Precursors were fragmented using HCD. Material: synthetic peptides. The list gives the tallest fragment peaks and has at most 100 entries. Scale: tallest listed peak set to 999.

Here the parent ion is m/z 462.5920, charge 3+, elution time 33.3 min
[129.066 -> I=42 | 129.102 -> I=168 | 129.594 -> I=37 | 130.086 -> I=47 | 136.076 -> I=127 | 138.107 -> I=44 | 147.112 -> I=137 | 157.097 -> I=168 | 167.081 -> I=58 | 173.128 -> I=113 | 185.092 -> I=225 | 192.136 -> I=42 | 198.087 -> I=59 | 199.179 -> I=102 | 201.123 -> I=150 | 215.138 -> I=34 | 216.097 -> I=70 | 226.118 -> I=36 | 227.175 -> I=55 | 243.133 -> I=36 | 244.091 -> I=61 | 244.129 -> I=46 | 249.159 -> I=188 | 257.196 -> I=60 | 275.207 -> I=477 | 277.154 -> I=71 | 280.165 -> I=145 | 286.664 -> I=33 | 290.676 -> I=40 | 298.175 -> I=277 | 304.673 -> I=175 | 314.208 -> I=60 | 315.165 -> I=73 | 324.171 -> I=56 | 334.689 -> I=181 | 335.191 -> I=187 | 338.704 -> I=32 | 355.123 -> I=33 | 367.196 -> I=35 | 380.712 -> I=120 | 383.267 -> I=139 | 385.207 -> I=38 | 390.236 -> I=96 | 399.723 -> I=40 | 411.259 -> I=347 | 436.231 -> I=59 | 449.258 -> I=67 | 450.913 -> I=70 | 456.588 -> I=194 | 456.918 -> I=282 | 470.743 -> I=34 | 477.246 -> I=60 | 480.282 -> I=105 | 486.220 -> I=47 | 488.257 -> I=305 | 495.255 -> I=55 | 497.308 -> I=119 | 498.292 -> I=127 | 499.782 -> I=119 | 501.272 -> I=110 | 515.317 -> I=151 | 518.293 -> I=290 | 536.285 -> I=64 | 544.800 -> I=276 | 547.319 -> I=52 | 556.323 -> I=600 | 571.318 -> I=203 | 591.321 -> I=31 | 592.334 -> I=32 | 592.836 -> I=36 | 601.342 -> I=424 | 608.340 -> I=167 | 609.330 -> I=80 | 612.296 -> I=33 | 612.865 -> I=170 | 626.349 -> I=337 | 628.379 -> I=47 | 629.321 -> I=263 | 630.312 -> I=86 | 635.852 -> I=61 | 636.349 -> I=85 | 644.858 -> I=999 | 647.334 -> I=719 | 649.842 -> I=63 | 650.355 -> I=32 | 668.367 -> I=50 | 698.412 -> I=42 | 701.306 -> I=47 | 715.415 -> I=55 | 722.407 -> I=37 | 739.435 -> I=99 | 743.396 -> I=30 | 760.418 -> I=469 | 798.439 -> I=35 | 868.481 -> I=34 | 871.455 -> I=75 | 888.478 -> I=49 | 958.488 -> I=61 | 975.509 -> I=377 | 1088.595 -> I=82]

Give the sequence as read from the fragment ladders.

Charge 3+ and m/z 462.5920 put the neutral mass of the precursor at 1384.754 Da.

Beginning at water plus a proton (19.018), read the y ions from the C-terminus:
y1 147.112: +128.094 = K
y2 275.207: +128.095 = K
y3 390.236: +115.029 = D
y4 518.293: +128.057 = Q
y5 647.334: +129.041 = E
y6 760.418: +113.084 = L/I
y7 888.478: +128.060 = Q
y8 975.509: +87.031 = S
y9 1088.595: +113.086 = L/I
Gap from the last y ion to MH+: 297.17 = a gap (residues unknown)

b series, reading in from the N-terminus, initial value a proton (1.007):
b2 185.092: +184.085 = a gap (could be P + S, in either order)
b3 298.175: +113.083 = L/I
b4 411.259: +113.084 = L/I
b5 498.292: +87.033 = S
b6 626.349: +128.057 = Q
b7 739.435: +113.086 = L/I
b8 868.481: +129.046 = E

Result: <184.085>LLSQLEQDKK, incomplete where a mass is shown. L is written for L/I.

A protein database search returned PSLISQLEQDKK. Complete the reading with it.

- PS: calculated 184.085, observed 184.085
Whole peptide: calculated 1384.756 Da, measured 1384.754.

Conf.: secure
Ion assignments: y1-H2O (129.102); y2-NH3²⁺ (129.594); y1-NH3 (130.086); y2²⁺ (138.107); y1 (147.112); a2 (157.097); b2-H2O (167.081); internal-SL-CO (173.128); b2 (185.092); internal-SQ-H2O (198.087); internal-LI-CO (199.179); internal-SL (201.123); internal-LE-CO (215.138); internal-SQ (216.097); internal-LI (227.175); internal-LE (243.133); internal-QD (244.091); internal-DK (244.129); y2-H2O (257.196); y2 (275.207); b3-H2O (280.165); b3 (298.175); internal-SLI (314.208); y5-H2O²⁺ (315.165); y5²⁺ (324.171); y6²⁺ (380.712); a4 (383.267); y3 (390.236); b4 (411.259); y7-NH3²⁺ (436.231); parent-H2O³⁺ (456.588); parent-NH3³⁺ (456.918); b5-H2O (480.282); internal-LEQD (486.220); y8²⁺ (488.257); b5 (498.292); y4 (518.293); y9-NH3²⁺ (536.285); y9²⁺ (544.800); y10-H2O²⁺ (592.334); y10-H2O²⁺ M+1 (592.836); y10²⁺ (601.342); b6-H2O (608.340); b6 (626.349); y5-H2O (629.321); y5-NH3 (630.312); y11-H2O²⁺ (635.852); y11-NH3²⁺ (636.349); y11²⁺ (644.858); y5 (647.334); b7-NH3 (722.407); b7 (739.435); y6-NH3 (743.396); y6 (760.418); b8 (868.481); y7-NH3 (871.455); y7 (888.478); y8-NH3 (958.488); y8 (975.509); y9 (1088.595)
Probable second peptide in the scan: KC[Carbamidomethyl]LLLSPPVAER/3 at m/z 461.60, with y5 (571.318); b5 (628.379); y6 (668.367); b6 (715.415)